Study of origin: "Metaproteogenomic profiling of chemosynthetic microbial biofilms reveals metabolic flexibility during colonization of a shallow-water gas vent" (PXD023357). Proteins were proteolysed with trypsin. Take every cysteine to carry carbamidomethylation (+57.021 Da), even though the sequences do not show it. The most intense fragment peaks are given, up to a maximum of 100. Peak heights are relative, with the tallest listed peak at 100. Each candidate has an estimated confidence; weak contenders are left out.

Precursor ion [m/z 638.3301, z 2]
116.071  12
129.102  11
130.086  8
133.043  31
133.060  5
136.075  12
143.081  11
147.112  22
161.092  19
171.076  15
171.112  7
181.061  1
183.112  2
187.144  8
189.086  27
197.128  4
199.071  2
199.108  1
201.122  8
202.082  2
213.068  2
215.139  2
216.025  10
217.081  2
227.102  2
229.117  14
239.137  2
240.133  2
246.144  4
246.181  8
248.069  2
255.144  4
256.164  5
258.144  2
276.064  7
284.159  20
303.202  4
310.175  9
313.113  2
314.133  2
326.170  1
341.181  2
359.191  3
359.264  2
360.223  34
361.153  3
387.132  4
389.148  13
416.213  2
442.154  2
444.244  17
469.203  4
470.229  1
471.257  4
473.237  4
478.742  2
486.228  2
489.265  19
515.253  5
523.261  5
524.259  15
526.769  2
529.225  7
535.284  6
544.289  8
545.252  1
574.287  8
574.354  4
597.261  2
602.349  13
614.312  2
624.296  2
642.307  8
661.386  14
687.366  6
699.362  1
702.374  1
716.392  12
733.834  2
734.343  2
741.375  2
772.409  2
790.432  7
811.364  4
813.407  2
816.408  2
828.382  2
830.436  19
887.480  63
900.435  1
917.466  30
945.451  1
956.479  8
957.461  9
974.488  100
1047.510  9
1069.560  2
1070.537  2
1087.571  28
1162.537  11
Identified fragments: 129.102 -> y(1)-H2O, 130.086 -> y(1)-NH3, 147.112 -> y(1), 161.092 -> a(2), 171.076 -> b(2)-H2O, 171.112 -> int LG, 187.144 -> int TL-CO, 189.086 -> b(2), 197.128 -> int TL-H2O, 202.082 -> int SN, 215.139 -> int TL, 240.133 -> int LGS-H2O, 246.181 -> y(2), 258.144 -> int LGS, 284.159 -> b(3)-H2O, 303.202 -> y(3), 341.181 -> b(4)-H2O, 359.191 -> b(4), 360.223 -> y(4), 471.257 -> y(5)-H2O, 478.742 -> y(10)-H2O^2, 489.265 -> y(5), 535.284 -> y(11)-H2O^2, 544.289 -> y(11)^2, 602.349 -> y(6), 699.362 -> y(7)-NH3, 716.392 -> y(7), 813.407 -> y(8)-NH3, 830.436 -> y(8), 900.435 -> y(9)-NH3, 917.466 -> y(9), 956.479 -> y(10)-H2O, 957.461 -> y(10)-NH3, 974.488 -> y(10), 1069.560 -> y(11)-H2O, 1070.537 -> y(11)-NH3, 1087.571 -> y(11)
Interpretation: STLGSNNLEGGVK
How sure: secure
Modifications: none
Molecular formula: C52H90N16O21
Monoisotopic mass: 1274.6466 Da
Mass error: -0.8 ppm
Intensity explained: 54%
Backbone bonds with an ion: 11 of 12
Precursor neutral mass: 1274.646 Da
Stretches of unproven order: S1-T2